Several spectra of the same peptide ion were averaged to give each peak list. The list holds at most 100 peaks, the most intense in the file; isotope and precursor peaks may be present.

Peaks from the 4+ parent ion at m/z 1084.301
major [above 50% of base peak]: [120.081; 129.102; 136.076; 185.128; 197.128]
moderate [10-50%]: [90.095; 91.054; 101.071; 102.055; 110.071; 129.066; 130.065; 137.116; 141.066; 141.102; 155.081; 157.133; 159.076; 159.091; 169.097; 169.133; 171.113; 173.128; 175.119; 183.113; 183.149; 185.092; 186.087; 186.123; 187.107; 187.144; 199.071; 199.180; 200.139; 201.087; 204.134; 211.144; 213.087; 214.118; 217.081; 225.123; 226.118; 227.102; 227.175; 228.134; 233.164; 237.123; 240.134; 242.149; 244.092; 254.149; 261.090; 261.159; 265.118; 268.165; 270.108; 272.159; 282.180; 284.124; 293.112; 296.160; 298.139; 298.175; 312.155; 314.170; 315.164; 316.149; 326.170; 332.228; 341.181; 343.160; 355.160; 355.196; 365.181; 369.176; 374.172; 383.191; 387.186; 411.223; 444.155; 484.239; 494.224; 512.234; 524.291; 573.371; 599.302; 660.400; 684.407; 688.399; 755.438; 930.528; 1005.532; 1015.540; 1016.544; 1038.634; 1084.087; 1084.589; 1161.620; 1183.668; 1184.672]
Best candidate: ELASEVGSLLTYEATADLETEKVTIEGWN[Deamidated]GPVEIDQIKGK
Estimated confidence: 60%
Alternatives: none of these 40%
Fragment ions: 101.071 is immonium Q | 102.055 is a1 | 129.102 is y1-H2O | 136.076 is immonium Y | 159.091 is immonium W | 186.123 is y2-H2O | 187.107 is y2-NH3 | 204.134 is y2 | 225.123 is b2-H2O | 296.160 is b3-H2O | 314.170 is b3 | 332.228 is y3 | 383.191 is b4-H2O | 512.234 is b5-H2O | 573.371 is y5 | 688.399 is y6 | 930.528 is y8 | 1183.668 is y11 | 1184.672 is y11 isotope

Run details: Sample from Escherichia coli. Frag. method: HCD.